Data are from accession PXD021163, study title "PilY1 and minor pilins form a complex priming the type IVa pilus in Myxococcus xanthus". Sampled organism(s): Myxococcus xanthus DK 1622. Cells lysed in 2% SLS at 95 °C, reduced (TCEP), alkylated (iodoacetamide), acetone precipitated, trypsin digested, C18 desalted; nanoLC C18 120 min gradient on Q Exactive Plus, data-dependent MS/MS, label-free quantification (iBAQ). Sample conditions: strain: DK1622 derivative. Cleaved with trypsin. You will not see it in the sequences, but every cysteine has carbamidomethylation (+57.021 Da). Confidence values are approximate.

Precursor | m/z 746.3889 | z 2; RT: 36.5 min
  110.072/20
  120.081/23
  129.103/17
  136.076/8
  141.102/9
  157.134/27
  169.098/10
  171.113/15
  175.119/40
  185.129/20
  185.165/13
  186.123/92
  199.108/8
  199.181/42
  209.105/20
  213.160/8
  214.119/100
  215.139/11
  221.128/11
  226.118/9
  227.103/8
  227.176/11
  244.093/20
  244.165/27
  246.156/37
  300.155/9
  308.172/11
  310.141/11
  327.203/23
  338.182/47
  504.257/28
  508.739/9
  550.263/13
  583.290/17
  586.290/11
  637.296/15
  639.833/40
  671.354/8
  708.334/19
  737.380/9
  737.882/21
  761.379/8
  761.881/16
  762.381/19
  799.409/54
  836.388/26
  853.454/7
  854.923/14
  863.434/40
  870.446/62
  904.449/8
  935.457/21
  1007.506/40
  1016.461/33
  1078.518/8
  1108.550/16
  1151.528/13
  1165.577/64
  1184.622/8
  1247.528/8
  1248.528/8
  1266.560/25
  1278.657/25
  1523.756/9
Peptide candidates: {"NVIGTHAGAYAVYR": 0.99}
Chemical formula: C67H102N20O19
Monoisotopic mass: 1490.7630 Da
Matched intensity: 54%
Bonds covered: 9 of 13
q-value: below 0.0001
Protein: GTP cyclohydrolase II (MXAN_0122, Q1DG18)
Peaks accounted for: 110.07 Imm-H, 136.08 Imm-Y, 171.11 internal-IG, 175.12 y1, 185.17 internal-VI-CO, 186.12 a2, 209.11 internal-HA, 213.16 internal-VI, 214.12 b2, 327.20 b3, 338.18 y2, 504.26 y9²⁺, 583.29 y11²⁺, 639.83 y12²⁺, 671.35 y5, 737.38 p-H2O²⁺, 737.88 p-NH3²⁺, 799.41 y7, 870.45 y8, 1007.51 y9, 1108.55 y10, 1165.58 y11, 1278.66 y12